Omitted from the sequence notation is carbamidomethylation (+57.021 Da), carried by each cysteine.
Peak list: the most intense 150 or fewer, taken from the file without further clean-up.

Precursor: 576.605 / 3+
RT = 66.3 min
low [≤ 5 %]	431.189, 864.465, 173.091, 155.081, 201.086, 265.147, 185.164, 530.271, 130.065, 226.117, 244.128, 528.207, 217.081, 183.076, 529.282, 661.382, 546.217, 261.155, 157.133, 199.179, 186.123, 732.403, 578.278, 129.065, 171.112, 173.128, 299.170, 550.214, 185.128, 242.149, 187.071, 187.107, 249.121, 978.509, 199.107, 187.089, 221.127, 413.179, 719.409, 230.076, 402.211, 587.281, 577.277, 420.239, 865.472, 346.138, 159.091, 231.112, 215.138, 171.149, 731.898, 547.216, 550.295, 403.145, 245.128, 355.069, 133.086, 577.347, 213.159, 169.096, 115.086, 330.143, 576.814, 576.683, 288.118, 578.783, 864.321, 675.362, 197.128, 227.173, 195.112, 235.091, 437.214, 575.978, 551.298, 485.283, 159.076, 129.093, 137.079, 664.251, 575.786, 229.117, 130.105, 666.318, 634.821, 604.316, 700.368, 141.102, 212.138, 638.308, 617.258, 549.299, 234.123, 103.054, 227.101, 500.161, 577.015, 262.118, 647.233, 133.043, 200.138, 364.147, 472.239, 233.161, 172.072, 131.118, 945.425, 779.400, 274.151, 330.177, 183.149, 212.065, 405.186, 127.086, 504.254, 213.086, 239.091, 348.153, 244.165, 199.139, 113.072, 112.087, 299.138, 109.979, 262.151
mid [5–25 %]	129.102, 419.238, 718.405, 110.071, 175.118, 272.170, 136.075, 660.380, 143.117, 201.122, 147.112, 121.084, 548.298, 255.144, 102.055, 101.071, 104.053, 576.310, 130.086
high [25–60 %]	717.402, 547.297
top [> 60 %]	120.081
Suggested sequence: EAFTDADNFGIQFPR (confidence 99%)
Mods: none; From protein: Phospholipid scramblase 2 (PLSCR2, Q9NRY7); Residues: 257-271; Organism: Homo sapiens; Observed mass: 1726.793 Da; Order not shown by the fragments: E1-A2, T4-D7
Fragment matches: [(120.081, "immonium F"), (717.402, "y6"), (547.297, "y4"), (419.238, "y3"), (718.405, "y6 iso1"), (175.118, "y1"), (272.170, "y2"), (660.380, "y5"), (143.117, "int(GI-28)"), (121.084, "immonium F iso1"), (548.298, "y4 iso1"), (255.144, "y2-17"), (102.055, "a1"), (101.071, "immonium Q"), (431.189, "b4-18"), (864.465, "y7"), (173.091, "a2"), (201.086, "b2"), (530.271, "y4-17"), (217.081, "int(TD)"), (183.076, "b2-18"), (529.282, "y4-18"), (661.382, "y5 iso1"), (546.217, "b5-18"), (171.112, "int(GI)"), (299.170, "int(GIQ)"), (242.149, "int(IQ)"), (187.071, "int(DA)"), (249.121, "int(FT)"), (978.509, "y8"), (221.127, "int(FT-28)"), (719.409, "y6 iso2"), (230.076, "int(DN)"), (402.211, "y3-17"), (420.239, "y3 iso1"), (865.472, "y7 iso1"), (346.138, "int(FTD-18)"), (231.112, "int(FT-18)"), (547.216, "b5-18 iso1"), (403.145, "int(TDAD)"), (245.128, "int(FP)"), (330.143, "b3-18"), (288.118, "int(TDA)"), (159.076, "int(DA-28)"), (700.368, "y6-17"), (617.258, "b6-18"), (549.299, "y4 iso2"), (234.123, "int(NF-28)"), (262.118, "int(NF)"), (364.147, "int(FTD)"), (274.151, "y4^2"), (348.153, "b3"), (112.087, "immonium R-17")]

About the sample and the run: The sample comes from Homo sapiens. Sample conditions: material: ejaculated spermatozoa. The proteins underwent trypsin digestion. How were the ions fragmented? By HCD.